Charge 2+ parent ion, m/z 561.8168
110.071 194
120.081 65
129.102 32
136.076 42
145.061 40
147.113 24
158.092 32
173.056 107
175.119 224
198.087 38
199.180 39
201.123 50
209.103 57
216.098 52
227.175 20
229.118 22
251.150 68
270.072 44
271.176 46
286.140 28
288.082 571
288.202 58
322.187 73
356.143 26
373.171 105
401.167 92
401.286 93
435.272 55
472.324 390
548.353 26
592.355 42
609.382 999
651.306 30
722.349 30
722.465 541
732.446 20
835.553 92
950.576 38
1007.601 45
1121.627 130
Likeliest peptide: DGDILHALLR
ID confidence: almost certain, 99%
PTMs: none; Calculated mass: 1121.6193 Da; Error: -0.2 ppm; Intensity explained: 90%; Backbone bonds with an ion: 9 of 9; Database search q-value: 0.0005; Residues whose order the peaks leave open: none
Peak annotations: [(110.071, "H immonium"), (145.061, "a2"), (158.092, "y1-NH3"), (173.056, "b2"), (175.119, "y1"), (199.180, "internal IL-CO"), (201.123, "internal DI-CO"), (209.103, "internal HA"), (227.175, "internal IL"), (229.118, "internal DI"), (251.150, "internal LH"), (270.072, "b3-H2O"), (271.176, "y2-NH3"), (286.140, "internal GDI"), (288.082, "b3"), (288.202, "y2"), (322.187, "internal LHA"), (373.171, "a4"), (401.167, "b4"), (401.286, "y3"), (435.272, "internal ILHA"), (472.324, "y4"), (592.355, "y5-NH3"), (609.382, "y5"), (651.306, "b6"), (722.349, "b7"), (722.465, "y6"), (835.553, "y7"), (950.576, "y8"), (1007.601, "y9")]

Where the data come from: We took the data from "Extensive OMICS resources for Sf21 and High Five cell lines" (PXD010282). Species listed for the study: Spodoptera frugiperda and Trichoplusia ni. Sample conditions: strain: Sf21; material: cells; extract: tryptic peptides, high pH reversed-phase prefractionated; method: MaxQuant Andromeda peak list, HCD FTMS. The proteins were cleaved with trypsin. Fragments with a clear isotope pattern were recalculated as singly charged ions.